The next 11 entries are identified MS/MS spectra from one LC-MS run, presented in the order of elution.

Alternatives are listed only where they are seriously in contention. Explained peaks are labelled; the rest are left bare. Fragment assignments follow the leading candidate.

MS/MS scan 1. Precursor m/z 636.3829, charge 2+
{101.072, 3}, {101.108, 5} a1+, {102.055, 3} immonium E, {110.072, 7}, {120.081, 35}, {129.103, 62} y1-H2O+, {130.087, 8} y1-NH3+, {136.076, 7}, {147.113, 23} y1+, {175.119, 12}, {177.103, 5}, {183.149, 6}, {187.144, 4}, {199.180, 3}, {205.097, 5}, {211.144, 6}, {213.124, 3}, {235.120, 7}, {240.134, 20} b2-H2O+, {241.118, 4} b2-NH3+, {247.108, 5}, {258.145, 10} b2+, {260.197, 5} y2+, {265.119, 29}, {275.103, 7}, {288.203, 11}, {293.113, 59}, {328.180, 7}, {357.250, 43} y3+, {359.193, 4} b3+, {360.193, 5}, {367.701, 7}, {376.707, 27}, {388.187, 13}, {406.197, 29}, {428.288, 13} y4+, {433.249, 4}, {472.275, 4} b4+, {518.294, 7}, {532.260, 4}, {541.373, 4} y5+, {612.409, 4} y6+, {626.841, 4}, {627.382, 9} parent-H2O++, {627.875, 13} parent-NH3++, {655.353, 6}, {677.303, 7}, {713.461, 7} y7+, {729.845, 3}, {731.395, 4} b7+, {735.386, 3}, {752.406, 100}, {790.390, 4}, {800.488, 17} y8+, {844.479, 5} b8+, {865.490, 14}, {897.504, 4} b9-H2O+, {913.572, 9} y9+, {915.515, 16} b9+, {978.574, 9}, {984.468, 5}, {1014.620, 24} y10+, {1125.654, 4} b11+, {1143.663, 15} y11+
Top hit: KETLSTALAPLK (confidence 99%)

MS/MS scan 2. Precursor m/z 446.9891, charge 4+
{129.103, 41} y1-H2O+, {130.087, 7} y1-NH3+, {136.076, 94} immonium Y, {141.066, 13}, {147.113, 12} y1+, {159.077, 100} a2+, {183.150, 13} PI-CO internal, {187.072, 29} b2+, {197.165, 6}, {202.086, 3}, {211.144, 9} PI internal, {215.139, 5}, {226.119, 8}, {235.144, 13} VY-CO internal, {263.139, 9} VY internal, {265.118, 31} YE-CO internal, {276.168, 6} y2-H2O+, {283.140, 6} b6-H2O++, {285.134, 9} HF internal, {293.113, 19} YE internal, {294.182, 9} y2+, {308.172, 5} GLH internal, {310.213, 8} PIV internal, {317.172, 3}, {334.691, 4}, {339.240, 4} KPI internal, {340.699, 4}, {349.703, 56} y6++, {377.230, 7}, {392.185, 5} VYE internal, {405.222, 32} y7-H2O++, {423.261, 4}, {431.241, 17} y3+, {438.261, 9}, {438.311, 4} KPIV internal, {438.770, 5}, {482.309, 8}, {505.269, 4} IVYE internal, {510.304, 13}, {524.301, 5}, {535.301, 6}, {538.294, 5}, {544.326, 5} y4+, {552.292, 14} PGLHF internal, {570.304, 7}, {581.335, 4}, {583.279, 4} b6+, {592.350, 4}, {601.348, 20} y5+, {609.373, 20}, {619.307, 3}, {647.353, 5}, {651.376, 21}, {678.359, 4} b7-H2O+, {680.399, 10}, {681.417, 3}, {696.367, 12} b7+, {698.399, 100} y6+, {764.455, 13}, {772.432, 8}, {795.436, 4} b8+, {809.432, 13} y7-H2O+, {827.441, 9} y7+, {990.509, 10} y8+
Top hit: DAGNKPIVYEPGLHFK (confidence 99%)
Probable co-eluting peptide: KLLDYLK, 2+, precursor 446.78. Ions: 423.261 y3+ | 538.294 y4+ | 651.376 y5+ | 764.455 y6+

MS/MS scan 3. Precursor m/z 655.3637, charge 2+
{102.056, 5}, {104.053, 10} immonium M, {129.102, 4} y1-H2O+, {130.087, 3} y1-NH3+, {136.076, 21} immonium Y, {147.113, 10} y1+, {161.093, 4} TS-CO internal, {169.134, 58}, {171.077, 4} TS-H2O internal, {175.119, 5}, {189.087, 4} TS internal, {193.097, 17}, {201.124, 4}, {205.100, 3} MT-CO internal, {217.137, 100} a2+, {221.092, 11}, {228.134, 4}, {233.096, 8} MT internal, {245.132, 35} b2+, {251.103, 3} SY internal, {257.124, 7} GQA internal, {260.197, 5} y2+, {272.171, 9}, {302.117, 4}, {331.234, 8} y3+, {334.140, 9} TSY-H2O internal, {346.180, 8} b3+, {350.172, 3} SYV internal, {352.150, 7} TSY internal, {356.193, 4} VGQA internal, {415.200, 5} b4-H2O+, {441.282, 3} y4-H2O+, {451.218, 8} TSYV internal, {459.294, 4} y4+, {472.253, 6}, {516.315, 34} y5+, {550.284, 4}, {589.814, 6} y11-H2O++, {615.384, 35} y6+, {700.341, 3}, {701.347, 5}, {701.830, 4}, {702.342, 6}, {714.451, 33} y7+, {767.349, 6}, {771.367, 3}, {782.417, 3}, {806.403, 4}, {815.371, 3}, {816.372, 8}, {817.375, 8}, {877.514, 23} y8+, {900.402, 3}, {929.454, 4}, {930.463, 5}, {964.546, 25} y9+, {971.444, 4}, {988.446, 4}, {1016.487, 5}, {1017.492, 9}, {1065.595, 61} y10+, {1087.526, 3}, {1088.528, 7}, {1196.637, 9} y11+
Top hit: IMTSYVVGQAIK (confidence 99%)

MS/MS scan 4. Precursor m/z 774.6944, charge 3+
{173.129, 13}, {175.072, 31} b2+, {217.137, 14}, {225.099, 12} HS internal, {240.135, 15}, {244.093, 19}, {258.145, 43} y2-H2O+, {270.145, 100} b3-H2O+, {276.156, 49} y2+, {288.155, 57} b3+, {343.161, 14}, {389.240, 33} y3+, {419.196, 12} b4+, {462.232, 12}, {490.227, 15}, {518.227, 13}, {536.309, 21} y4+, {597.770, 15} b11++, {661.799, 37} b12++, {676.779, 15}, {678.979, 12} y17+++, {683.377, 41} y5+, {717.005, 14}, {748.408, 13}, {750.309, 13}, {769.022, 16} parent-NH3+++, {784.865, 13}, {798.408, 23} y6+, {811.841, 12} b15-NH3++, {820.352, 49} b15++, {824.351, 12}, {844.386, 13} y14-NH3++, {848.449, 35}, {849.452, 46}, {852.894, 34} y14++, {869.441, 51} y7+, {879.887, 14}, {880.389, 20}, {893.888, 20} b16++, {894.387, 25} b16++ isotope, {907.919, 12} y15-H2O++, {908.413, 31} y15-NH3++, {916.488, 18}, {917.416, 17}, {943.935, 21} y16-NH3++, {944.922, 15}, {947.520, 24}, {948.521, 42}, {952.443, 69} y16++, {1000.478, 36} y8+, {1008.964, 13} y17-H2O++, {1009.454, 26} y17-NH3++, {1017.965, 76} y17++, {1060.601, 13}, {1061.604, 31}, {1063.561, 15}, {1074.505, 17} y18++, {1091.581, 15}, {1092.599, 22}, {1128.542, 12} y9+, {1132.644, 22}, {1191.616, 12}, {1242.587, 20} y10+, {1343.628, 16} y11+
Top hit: SSIMAQHSHTNQMADFFIEK (confidence 99%)
Probable co-eluting peptide: GETQALVTATLGTER, 2+, precursor 773.91. Ions: 462.232 y4+ | 848.449 y8+ | 947.520 y9+ | 1060.601 y10+

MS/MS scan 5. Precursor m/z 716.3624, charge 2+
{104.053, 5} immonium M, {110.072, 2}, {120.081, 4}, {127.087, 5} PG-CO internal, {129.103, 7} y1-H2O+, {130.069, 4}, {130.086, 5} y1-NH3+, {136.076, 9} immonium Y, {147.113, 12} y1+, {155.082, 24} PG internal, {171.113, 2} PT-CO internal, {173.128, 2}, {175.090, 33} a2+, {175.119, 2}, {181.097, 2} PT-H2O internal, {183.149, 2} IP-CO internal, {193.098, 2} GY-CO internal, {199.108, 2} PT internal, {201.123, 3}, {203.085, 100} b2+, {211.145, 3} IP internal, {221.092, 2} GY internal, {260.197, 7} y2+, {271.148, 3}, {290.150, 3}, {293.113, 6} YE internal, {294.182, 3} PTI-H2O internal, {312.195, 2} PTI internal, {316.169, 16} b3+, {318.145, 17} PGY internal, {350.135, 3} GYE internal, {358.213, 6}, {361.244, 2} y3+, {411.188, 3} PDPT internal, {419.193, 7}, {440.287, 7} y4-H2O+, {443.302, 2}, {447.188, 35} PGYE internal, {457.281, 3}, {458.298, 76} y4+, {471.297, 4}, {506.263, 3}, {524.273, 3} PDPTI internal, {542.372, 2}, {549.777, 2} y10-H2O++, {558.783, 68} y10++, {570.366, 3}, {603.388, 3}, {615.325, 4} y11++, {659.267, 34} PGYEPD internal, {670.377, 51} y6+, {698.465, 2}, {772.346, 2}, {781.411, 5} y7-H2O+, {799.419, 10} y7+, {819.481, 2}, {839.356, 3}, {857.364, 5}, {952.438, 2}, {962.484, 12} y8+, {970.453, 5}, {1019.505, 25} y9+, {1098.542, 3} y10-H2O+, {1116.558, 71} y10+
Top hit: MAIPGYEPDPTIK (confidence 99%)

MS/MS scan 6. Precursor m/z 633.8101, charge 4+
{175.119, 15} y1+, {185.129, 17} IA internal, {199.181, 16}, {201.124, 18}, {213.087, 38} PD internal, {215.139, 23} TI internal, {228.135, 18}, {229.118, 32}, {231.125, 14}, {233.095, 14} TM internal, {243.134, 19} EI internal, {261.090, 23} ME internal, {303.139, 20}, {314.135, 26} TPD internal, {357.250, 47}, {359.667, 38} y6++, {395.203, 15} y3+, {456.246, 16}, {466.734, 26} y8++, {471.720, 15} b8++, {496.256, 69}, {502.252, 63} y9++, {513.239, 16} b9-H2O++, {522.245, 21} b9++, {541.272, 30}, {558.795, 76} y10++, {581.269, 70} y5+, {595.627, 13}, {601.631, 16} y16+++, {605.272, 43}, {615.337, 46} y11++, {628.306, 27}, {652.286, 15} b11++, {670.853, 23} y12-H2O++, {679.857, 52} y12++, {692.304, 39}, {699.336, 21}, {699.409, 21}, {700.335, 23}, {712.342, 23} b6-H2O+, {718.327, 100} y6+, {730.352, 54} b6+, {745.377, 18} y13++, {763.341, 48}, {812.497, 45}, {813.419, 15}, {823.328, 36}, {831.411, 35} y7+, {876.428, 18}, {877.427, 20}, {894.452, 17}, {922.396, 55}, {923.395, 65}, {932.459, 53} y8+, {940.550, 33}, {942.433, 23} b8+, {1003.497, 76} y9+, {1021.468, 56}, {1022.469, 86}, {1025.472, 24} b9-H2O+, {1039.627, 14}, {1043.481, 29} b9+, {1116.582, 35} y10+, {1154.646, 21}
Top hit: KHFESTPDTMEIIATIHGEGYR (confidence 99%)
Probable co-eluting peptide: IDVQINEVPLK, 2+, precursor 634.37. Ions: 229.118 b2+ | 357.250 y3+ | 456.246 b4+ | 699.409 y6+ | 812.497 y7+ | 940.550 y8+ | 1039.627 y9+ | 1154.646 y10+

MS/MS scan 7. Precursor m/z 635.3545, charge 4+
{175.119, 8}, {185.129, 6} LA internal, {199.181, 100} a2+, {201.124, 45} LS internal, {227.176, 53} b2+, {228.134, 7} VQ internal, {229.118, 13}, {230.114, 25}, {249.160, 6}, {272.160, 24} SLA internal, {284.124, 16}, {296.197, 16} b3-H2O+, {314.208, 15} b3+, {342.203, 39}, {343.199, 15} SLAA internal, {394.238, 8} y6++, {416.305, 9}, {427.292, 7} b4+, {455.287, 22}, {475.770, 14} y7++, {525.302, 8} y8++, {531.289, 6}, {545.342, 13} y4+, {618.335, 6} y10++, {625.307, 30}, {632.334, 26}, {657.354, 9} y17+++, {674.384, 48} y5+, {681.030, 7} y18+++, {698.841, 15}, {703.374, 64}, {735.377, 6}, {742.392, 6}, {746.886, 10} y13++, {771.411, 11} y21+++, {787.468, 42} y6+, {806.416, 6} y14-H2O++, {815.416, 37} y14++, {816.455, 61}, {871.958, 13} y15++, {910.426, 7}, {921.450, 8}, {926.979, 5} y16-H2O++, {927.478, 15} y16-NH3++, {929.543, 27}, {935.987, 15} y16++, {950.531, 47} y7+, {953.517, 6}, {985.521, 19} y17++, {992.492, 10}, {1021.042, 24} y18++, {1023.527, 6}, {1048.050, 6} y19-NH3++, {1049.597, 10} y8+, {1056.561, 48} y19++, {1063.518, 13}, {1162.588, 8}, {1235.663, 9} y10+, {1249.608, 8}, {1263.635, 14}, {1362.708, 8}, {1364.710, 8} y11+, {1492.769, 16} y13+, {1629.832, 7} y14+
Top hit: ILSLAAVQLHGAEGEVYIEELRK (confidence 99%)
Probable co-eluting peptide: LDILIATDVAAR, 2+, precursor 635.87. Ions: 175.119 y1+ | 229.118 b2+ | 342.203 b3+ | 455.287 b4+ | 531.289 y5+ | 632.334 y6+ | 703.374 y7+ | 816.455 y8+ | 929.543 y9+

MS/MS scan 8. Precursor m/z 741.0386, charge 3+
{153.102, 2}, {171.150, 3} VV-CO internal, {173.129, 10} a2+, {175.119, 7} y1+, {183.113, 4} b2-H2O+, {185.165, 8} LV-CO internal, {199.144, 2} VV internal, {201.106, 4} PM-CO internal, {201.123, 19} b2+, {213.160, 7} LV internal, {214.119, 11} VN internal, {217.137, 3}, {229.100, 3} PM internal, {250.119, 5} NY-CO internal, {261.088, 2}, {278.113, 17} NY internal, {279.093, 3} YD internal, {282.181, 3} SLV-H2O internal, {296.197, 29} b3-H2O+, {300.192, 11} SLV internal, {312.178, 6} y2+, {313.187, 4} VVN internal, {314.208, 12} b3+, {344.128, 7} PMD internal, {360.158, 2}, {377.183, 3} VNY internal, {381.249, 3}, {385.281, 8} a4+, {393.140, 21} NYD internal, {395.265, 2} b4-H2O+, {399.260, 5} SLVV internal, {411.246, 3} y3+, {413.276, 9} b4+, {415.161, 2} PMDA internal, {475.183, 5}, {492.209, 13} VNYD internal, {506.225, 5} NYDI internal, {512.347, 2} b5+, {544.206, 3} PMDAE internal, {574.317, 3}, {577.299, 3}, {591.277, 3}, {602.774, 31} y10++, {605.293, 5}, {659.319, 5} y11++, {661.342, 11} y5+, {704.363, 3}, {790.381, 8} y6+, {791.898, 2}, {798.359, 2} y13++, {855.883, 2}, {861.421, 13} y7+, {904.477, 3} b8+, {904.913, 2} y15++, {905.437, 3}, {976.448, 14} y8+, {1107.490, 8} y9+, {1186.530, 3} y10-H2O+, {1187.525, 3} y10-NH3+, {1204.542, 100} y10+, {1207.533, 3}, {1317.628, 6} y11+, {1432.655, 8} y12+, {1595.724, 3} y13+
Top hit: ISLVVNYDIPMDAESYVHR (confidence 99%)

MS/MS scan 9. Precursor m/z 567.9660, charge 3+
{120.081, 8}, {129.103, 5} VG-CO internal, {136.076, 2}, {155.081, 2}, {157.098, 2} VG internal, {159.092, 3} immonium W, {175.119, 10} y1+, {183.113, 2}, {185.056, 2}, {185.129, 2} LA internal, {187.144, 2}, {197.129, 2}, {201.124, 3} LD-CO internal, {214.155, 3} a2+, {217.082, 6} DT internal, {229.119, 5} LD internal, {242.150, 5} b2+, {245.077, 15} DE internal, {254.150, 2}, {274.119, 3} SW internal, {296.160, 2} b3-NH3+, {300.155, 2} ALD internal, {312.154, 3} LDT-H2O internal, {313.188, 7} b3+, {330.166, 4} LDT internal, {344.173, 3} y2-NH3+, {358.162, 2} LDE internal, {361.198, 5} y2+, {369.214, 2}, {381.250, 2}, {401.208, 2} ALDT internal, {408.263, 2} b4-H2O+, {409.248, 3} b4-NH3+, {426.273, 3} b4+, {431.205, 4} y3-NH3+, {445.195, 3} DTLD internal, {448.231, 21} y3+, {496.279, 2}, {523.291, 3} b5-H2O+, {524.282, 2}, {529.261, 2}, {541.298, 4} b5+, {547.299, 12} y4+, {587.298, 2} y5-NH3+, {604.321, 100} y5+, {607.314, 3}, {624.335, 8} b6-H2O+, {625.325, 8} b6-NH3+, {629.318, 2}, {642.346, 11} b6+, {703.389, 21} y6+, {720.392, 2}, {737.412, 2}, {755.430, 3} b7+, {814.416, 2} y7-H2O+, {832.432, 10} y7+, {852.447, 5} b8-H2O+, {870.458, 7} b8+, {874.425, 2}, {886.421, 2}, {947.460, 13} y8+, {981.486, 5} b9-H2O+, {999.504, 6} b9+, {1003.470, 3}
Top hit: QLALDTLDEVGVSWR (confidence 99%)

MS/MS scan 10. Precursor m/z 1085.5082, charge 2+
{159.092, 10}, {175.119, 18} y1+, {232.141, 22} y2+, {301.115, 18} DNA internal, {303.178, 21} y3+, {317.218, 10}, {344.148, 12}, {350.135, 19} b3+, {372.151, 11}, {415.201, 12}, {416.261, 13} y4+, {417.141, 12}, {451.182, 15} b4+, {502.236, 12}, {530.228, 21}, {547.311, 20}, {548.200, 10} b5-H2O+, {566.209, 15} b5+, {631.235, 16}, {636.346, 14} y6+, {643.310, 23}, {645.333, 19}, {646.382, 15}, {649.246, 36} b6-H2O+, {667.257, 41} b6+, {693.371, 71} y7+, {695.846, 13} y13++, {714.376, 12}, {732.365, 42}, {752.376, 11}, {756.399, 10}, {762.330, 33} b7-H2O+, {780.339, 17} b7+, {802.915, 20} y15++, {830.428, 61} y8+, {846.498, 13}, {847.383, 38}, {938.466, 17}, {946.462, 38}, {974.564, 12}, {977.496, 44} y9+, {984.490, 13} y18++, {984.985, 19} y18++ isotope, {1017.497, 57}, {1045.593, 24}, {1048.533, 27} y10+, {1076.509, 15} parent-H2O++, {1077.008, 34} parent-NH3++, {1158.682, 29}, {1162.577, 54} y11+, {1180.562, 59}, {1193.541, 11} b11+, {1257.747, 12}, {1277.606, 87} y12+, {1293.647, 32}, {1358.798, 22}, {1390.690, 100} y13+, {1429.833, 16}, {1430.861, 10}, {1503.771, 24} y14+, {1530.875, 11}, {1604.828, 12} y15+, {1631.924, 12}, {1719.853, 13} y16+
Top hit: SDFTDTIIDNAFHGGYLAGR (confidence 90%)

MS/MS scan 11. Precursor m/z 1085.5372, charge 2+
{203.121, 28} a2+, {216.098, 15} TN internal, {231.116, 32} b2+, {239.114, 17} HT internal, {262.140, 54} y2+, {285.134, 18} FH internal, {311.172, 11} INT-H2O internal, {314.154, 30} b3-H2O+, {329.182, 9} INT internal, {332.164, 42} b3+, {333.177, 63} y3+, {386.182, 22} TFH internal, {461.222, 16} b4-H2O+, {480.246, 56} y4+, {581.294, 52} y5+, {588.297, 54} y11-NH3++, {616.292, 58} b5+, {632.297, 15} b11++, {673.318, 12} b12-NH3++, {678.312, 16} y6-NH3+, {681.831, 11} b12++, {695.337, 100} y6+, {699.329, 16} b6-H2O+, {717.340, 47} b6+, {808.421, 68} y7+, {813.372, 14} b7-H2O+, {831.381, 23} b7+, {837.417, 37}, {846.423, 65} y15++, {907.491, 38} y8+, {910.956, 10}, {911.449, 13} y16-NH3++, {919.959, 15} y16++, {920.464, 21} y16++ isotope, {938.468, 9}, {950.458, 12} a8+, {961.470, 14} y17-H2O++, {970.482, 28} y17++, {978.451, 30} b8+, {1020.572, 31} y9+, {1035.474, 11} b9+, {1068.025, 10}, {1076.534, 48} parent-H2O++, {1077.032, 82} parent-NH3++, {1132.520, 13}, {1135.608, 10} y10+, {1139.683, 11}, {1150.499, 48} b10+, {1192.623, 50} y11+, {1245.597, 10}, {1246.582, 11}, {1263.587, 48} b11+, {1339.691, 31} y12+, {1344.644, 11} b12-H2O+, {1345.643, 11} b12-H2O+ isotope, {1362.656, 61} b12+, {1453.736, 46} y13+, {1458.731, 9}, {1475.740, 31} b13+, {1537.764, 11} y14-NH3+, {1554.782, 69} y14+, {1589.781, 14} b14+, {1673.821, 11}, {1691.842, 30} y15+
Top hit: MVTFHTNFGDIVINTFADK (confidence 99%)

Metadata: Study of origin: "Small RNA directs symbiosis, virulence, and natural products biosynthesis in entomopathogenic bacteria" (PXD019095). Biological source: Photorhabdus laumondii. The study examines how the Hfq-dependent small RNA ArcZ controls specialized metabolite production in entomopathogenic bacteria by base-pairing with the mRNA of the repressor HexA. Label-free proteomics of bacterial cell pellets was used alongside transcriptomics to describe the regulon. Enzyme used for proteolysis: trypsin. Mass spectrometer: Q Exactive.